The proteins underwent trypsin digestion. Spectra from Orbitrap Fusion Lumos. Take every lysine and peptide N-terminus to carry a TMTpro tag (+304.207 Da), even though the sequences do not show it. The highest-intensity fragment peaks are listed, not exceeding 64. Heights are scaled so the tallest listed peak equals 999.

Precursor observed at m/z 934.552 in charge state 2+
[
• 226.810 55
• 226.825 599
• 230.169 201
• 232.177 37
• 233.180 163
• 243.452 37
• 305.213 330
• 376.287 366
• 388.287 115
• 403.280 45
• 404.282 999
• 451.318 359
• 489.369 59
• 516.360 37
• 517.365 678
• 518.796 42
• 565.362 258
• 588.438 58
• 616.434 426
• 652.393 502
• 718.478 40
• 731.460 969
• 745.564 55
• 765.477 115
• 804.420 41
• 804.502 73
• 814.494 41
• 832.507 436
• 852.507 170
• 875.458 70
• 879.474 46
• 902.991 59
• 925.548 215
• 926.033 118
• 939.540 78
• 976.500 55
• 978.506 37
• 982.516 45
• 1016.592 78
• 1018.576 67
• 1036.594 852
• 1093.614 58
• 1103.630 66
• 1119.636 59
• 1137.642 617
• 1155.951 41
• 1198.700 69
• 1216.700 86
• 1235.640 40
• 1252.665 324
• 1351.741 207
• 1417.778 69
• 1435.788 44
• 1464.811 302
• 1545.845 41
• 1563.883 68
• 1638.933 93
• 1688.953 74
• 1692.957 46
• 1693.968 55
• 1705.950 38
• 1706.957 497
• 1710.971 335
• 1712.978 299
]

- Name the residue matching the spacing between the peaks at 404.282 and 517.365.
  Between the peaks lies a gap of 113.083, matching leucine or isoleucine (L/I), for which the residue mass is 113.084.

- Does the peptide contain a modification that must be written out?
  Modifications to report: none.

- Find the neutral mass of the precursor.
  First m/z − 1.00728, then × 2: 1867.089 Da.

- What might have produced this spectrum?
  VLVDTPSSLSNK (confidence 0.99)

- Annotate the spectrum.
  y1	451.318
y2	565.362
y3	652.393
y4	765.477
y5	852.507
y6	939.540
y7	1036.594
y7 2+	518.796
y8	1137.642
y9	1252.665
y10	1351.741
y11	1464.811
b1	404.282
b2	517.365
b3	616.434
b4	731.460
b5	832.507
b7	1016.592
b8	1103.630
b9	1216.700
b11	1417.778
y7-H2O	1018.576
y8-H2O	1119.636
y9-NH3	1235.640
b5-H2O	814.494
b9-H2O	1198.700
a1	376.287
a2	489.369
a3	588.438
p-H2O 2+	925.548
p-NH3 2+	926.033
cleaved tag	305.213

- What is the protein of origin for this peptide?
  Chaperone protein DnaJ (dnaJ, Q6MGQ2), residues 291 to 302.

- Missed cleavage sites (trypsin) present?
  No, none.

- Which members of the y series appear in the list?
  y1, y2, y3, y4, y5, y6, y7, y8, y9, y10 and y11.

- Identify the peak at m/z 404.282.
  Ion b1 is the peak at m/z 404.282: the first residue (V), charge 1+.